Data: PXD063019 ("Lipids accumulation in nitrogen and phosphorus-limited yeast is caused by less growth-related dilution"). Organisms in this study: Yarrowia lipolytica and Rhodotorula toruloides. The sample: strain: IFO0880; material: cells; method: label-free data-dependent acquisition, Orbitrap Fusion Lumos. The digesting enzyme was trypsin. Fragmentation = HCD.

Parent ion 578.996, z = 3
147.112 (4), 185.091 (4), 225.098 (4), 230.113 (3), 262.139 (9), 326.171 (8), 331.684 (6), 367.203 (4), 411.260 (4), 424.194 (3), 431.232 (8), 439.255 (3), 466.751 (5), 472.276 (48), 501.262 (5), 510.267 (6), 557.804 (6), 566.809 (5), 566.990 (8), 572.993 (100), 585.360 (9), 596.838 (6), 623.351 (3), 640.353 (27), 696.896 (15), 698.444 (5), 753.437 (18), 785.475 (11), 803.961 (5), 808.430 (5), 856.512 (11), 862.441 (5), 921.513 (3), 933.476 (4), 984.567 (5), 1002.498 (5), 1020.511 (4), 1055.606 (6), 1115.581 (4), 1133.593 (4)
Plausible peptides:
* QTLISHAQASLIPLDK 99%
PTMs: none
Molecular formula: C77H131N21O24
Theoretical neutral mass: 1733.9676 Da
Intensity explained: 90%
Backbone bonds with an ion: 14 of 15
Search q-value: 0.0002
Protein match: Glutathione S-transferase (FGENESH: predicted gene_1.453, A0A0K3C7D6)
Species: Rhodotorula toruloides
Neutral mass: 1733.966 Da
Order not shown by the fragments: P13-L14
Annotation: 147.112 = y1 | 225.098 = internal-SH | 230.113 = b2 | 262.139 = y2 | 326.171 = b3-NH3 | 331.684 = b6-H2O²⁺ | 367.203 = b7-H2O²⁺ | 411.260 = internal-SLIP | 424.194 = internal-SHAQ | 431.232 = b8-H2O²⁺ | 439.255 = b4-NH3 | 466.751 = b9-H2O²⁺ | 472.276 = y4 | 510.267 = b10-H2O²⁺ | 566.809 = b11-H2O²⁺ | 572.993 = prec-H2O³⁺ | 585.360 = y5 | 596.838 = y11²⁺ | 623.351 = b12-H2O²⁺ | 640.353 = y12²⁺ | 696.896 = y13²⁺ | 698.444 = y6 | 753.437 = y14²⁺ | 785.475 = y7 | 803.961 = y15²⁺ | 856.512 = y8 | 862.441 = b8-NH3 | 933.476 = b9-NH3 | 984.567 = y9 | 1020.511 = b10-NH3 | 1055.606 = y10 | 1133.593 = b11-NH3